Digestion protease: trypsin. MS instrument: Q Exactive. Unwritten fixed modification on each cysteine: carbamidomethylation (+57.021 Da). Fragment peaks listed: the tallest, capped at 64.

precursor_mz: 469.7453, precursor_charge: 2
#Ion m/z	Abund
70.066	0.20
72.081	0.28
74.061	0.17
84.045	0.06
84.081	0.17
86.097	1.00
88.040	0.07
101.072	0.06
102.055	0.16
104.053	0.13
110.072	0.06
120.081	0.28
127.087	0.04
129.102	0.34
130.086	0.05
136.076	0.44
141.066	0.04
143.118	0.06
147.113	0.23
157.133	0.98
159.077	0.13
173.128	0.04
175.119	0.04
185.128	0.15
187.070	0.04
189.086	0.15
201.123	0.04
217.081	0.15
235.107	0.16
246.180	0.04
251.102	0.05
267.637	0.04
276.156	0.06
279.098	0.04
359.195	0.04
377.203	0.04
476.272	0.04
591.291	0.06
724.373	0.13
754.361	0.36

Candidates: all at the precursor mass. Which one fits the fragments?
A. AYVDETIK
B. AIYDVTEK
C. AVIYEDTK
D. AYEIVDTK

AIYDVTEK, candidate B. b and y ions with a match: 2 for A, 7 for B, 1 for C and 2 for D.

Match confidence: 99%
Fragment ions: [(147.11, "y1"), (276.16, "y2"), (377.20, "y3"), (476.27, "y4"), (591.29, "y5"), (754.36, "y6"), (185.13, "b2"), (129.10, "y1-H2O"), (130.09, "y1-NH3"), (359.20, "y3-H2O"), (157.13, "a2"), (173.13, "VT-CO internal"), (201.12, "VT internal"), (251.10, "YD-CO internal"), (279.10, "YD internal"), (72.08, "immonium V"), (74.06, "immonium T"), (84.05, "immonium E-H2O"), (84.08, "immonium K-NH3"), (86.10, "immonium L/I"), (88.04, "immonium D"), (102.06, "immonium E"), (136.08, "immonium Y")]